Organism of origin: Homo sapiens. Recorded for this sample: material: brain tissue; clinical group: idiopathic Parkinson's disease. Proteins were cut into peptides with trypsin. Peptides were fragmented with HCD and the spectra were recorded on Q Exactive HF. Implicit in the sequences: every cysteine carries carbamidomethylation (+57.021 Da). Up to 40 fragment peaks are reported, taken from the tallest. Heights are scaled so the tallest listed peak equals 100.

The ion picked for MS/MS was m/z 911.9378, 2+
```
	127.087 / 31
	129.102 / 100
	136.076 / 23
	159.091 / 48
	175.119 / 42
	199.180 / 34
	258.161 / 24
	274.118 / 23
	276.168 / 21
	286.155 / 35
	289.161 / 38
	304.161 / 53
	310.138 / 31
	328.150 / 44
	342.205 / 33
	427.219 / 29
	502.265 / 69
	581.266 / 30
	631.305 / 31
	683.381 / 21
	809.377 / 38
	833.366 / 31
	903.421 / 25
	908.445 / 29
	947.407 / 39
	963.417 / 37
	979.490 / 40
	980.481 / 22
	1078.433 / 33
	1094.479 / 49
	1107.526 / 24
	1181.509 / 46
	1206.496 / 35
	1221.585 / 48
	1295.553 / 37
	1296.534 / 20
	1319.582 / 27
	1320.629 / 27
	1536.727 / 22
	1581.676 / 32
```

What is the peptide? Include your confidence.
1. KIFDLQDWTQEDER (confidence 99%)

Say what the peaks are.
175.119 (y1), 304.161 (y2), 963.417 (y7), 1078.433 (y8), 1206.496 (y9), 1319.582 (y10), 1581.676 (y12), 286.155 (y2-H2O), 903.421 (p-NH3^2), 159.091 (immonium W)

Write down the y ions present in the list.
y1, y2, y7, y8, y9, y10 and y12.